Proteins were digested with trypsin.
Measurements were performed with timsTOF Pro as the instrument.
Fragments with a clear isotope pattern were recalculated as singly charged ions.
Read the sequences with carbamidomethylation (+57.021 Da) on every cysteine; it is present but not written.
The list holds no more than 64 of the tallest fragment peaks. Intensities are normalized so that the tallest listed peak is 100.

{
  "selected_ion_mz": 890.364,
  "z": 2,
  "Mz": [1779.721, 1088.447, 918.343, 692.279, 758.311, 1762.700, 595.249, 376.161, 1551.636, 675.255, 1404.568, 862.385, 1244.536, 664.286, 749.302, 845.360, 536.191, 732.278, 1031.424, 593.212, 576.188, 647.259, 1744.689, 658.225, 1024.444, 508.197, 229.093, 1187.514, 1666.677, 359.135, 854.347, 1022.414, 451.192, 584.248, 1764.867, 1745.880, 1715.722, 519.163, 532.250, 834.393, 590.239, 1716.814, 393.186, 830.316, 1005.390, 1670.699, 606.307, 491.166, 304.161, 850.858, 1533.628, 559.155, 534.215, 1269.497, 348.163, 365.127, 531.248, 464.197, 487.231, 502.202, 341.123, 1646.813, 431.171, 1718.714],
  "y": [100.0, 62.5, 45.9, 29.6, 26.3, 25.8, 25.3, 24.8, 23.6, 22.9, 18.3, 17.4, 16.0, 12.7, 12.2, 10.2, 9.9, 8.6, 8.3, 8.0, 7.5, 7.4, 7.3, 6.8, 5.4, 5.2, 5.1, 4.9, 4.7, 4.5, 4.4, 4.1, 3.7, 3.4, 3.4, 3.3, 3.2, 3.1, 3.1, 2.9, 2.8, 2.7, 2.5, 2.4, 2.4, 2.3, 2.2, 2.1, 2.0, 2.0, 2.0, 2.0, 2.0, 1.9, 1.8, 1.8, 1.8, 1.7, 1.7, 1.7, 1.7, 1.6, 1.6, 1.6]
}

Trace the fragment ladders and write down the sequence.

The precursor, m/z 890.364 with charge state 2+, has neutral mass 1778.713 Da.

y series, read from the C-terminus, starting from water plus a proton (19.018):
y2 304.161: +285.143 = a gap that could be E + R, or V + W
y3 451.192: +147.031 = M(+15.99)
y5 595.249: +144.057 = a gap that could be G + S
y6 758.311: +163.062 = Y
y7 918.343: +160.032 = C(+57.02)
y8 1031.424: +113.081 = L/I
y9 1088.447: +57.023 = G
y10 1187.514: +99.067 = V
y11 1244.536: +57.022 = G
y12 1404.568: +160.032 = C(+57.02)
y13 1551.636: +147.068 = F
Subtracting the last y ion from MH+: 228.08 = a gap that could be M + P, or N + N

Here is the b series, read from the N-terminus and starting from a proton (1.007):
b2 229.093: +228.086 = a gap that could be M + P, or N + N
b3 376.161: +147.068 = F
b4 536.191: +160.030 = C(+57.02)
b5 593.212: +57.021 = G
b6 692.279: +99.067 = V
b7 749.302: +57.023 = G
b8 862.385: +113.083 = L/I
b9 1022.414: +160.029 = C(+57.02)

Combined: <228.086>FCGVGLCY<144.057>M(ox)<285.143>. These steps give only the mass of each gap. Leu and Ile weigh the same, so both are written L.

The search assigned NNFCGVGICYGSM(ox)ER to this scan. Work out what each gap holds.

228.086 Da is NN, whose residues add up to 228.086.
144.057 Da is GS, whose residues add up to 144.053.
285.143 Da is ER, whose residues add up to 285.144.
Calculated mass 1778.717 Da; observed 1778.713 Da.

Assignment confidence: 99%
What each peak is: 1779.721 -> precursor; 1088.447 -> y9; 918.343 -> y7; 692.279 -> b6; 758.311 -> y6; 595.249 -> y5; 376.161 -> b3; 1551.636 -> y13; 675.255 -> b6-NH3; 1404.568 -> y12; 862.385 -> b8; 1244.536 -> y11; 664.286 -> a6; 749.302 -> b7; 845.360 -> b8-NH3; 536.191 -> b4; 732.278 -> b7-NH3; 1031.424 -> y8; 593.212 -> b5; 576.188 -> b5-NH3; 1024.444 -> y9-CH4SO; 508.197 -> a4; 229.093 -> b2; 1187.514 -> y10; 359.135 -> b3-NH3; 854.347 -> y7-CH4SO; 1022.414 -> b9; 451.192 -> y3; 519.163 -> b4-NH3; 834.393 -> a8; 1005.390 -> b9-NH3; 304.161 -> y2; 1533.628 -> y13-H2O; 348.163 -> a3; 365.127 -> int(FCG); 531.248 -> y5-CH4SO; 464.197 -> int(FCGV)